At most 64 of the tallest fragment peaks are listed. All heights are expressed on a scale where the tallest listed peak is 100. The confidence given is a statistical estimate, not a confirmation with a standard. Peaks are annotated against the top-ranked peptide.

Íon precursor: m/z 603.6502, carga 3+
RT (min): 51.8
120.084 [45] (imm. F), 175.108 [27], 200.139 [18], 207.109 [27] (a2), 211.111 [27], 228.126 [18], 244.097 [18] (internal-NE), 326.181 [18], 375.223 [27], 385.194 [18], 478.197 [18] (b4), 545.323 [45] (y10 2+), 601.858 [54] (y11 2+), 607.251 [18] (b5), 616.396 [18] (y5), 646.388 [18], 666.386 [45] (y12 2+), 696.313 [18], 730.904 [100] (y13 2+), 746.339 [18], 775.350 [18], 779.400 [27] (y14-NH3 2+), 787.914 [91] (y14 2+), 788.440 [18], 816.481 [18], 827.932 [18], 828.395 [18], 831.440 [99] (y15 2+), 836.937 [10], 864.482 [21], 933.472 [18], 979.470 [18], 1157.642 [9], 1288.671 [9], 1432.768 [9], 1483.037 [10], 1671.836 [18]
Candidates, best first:
#1 FSNEEIAMATVTALRR | 99%
Chemical formula: C77H129N23O25S | Calculated mass: 1807.9251 Da | Cleavages seen: 7 of 15 | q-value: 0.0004

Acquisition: The digestion used trypsin.